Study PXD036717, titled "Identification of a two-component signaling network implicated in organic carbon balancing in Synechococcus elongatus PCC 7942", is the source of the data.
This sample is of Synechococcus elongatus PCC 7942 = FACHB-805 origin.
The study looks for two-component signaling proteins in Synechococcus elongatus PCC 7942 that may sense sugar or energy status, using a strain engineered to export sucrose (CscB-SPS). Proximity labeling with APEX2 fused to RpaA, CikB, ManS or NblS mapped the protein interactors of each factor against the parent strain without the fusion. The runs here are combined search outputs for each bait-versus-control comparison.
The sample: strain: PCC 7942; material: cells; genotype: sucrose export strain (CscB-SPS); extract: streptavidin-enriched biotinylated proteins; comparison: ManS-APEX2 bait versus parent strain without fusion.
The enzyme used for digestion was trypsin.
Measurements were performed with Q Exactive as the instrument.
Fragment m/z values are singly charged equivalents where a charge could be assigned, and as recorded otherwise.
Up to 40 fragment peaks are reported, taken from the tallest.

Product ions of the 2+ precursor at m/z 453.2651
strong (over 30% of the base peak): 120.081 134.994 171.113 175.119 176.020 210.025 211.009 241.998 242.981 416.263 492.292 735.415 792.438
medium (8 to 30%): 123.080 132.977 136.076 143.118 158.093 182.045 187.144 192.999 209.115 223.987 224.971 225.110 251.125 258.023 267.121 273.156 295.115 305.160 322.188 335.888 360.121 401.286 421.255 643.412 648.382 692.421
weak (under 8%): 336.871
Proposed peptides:
* IGSGVAVFR: 99%
Formula: C41H68N12O11
Theoretical neutral mass: 904.5131 Da
Intensity explained: 44%
Cleavages seen: 7 of 8
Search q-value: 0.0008
Organism: Synechococcus elongatus
Measured neutral mass: 904.516 Da
Order not shown by the fragments: G4-V5
Fragment annotation:
| m/z | ion |
|---|---|
| 120.081 | F immonium |
| 143.118 | a2 |
| 158.093 | y1-NH3 |
| 171.113 | b2 |
| 175.119 | y1 |
| 305.160 | y2-NH3 |
| 322.188 | y2 |
| 421.255 | y3 |
| 492.292 | y4 |
| 648.382 | y6 |
| 735.415 | y7 |
| 792.438 | y8 |